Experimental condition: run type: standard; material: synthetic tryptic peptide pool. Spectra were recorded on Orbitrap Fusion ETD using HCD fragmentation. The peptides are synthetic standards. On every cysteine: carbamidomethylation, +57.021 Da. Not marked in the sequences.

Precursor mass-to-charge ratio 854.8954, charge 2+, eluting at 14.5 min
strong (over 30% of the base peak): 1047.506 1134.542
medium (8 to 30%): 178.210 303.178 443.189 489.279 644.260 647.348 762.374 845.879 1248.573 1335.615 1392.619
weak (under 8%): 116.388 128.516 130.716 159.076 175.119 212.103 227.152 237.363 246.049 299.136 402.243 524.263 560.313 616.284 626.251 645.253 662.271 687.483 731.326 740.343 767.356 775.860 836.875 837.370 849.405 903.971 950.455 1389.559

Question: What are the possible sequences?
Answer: GTASGSNSPTSDSASVQR - confident

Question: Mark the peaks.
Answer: 1047.51 = y10 | 1134.54 = y11 | 1248.57 = y12 | 647.35 = y6 | 845.88 = p-H2O++ | 303.18 = y2 | 1392.62 = y14 | 489.28 = y4 | 762.37 = y7 | 1335.62 = y13 | 443.19 = b6-H2O | 644.26 = b8-H2O | 849.41 = y8 | 662.27 = b8 | 731.33 = y15-H2O++ | 175.12 = y1 | 740.34 = y15++ | 212.10 = b3-H2O | 775.86 = y16++ | 950.46 = y9 | 560.31 = y5 | 616.28 = y12-NH3++ | 524.26 = y10++ | 159.08 = b2 | 645.25 = b8-NH3 | 299.14 = b4-H2O | 402.24 = y3

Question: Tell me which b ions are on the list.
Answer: b2 and b8.

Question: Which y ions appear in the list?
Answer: y1, y2, y3, y4, y5, y6, y7, y8, y9, y10, y11, y12, y13, y14, y15 and y16.

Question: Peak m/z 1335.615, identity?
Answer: m/z 1335.615 is due to y13, that is, the last 13 residues (SNSPTSDSASVQR), charge 1+.